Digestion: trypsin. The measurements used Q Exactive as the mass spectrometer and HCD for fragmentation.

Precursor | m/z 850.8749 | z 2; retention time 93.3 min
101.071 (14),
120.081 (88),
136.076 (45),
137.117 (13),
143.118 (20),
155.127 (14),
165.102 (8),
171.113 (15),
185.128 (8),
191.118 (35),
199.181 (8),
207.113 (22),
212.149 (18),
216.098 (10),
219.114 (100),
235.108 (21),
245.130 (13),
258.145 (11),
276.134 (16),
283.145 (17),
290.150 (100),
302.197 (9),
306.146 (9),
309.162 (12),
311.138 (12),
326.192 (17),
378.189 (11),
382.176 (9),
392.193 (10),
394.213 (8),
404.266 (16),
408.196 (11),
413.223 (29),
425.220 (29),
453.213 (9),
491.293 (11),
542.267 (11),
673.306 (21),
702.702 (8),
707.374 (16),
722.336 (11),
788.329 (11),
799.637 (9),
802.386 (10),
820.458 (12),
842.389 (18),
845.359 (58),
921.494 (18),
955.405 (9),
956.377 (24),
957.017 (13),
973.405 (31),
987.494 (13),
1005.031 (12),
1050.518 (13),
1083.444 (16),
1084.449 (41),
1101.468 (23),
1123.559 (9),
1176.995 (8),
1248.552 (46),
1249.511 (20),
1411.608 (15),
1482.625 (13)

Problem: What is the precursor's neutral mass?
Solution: Result 1699.735 Da; calc: (m/z − 1.00728) × 2.

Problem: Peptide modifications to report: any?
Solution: Yes, it bears a heavy SILAC label on K15.

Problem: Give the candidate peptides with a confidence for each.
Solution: FAAYFQQGDMESNGK(+8.01)
Confidence in the match: 0.99
Could also be: none

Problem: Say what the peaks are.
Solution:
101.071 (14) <immonium Q>,
120.081 (88) <immonium F>,
136.076 (45) <immonium Y>,
137.117 (13) <y1-H2O>,
143.118 (20) <unknown>,
155.127 (14) <y1>,
165.102 (8) <unknown>,
171.113 (15) <unknown>,
185.128 (8) <unknown>,
191.118 (35) <a2>,
199.181 (8) <unknown>,
207.113 (22) <int(AY-CO)>,
212.149 (18) <y2>,
216.098 (10) <unknown>,
219.114 (100) <b2>,
235.108 (21) <int(AY)>,
245.130 (13) <unknown>,
258.145 (11) <unknown>,
276.134 (16) <int(FQ)>,
283.145 (17) <int(YF-CO)>,
290.150 (100) <b3>,
302.197 (9) <unknown>,
306.146 (9) <int(AAY)>,
309.162 (12) <y3-NH3>,
311.138 (12) <int(YF)>,
326.192 (17) <y3>,
378.189 (11) <unknown>,
382.176 (9) <int(AYF)>,
392.193 (10) <unknown>,
394.213 (8) <unknown>,
404.266 (16) <unknown>,
408.196 (11) <unknown>,
413.223 (29) <y4>,
425.220 (29) <a4>,
453.213 (9) <b4>,
491.293 (11) <unknown>,
542.267 (11) <y5>,
673.306 (21) <y6>,
702.702 (8) <unknown>,
707.374 (16) <unknown>,
722.336 (11) <unknown>,
788.329 (11) <y7>,
799.637 (9) <unknown>,
802.386 (10) <unknown>,
820.458 (12) <unknown>,
842.389 (18) <unknown>,
845.359 (58) <y8>,
921.494 (18) <unknown>,
955.405 (9) <y9-H2O>,
956.377 (24) <y9-NH3>,
957.017 (13) <unknown>,
973.405 (31) <y9>,
987.494 (13) <unknown>,
1005.031 (12) <unknown>,
1050.518 (13) <unknown>,
1083.444 (16) <unknown>,
1084.449 (41) <y10-NH3>,
1101.468 (23) <y10>,
1123.559 (9) <unknown>,
1176.995 (8) <unknown>,
1248.552 (46) <y11>,
1249.511 (20) <unknown>,
1411.608 (15) <y12>,
1482.625 (13) <y13>

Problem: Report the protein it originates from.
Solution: Glucose-6-phosphate isomerase (GPI, P06744), residues 348 to 362.

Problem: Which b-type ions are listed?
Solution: b2, b3 and b4.

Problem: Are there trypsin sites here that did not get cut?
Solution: No missed sites.

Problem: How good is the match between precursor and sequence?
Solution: Calculation gives m/z 850.8769, hence an error of -2.3 ppm.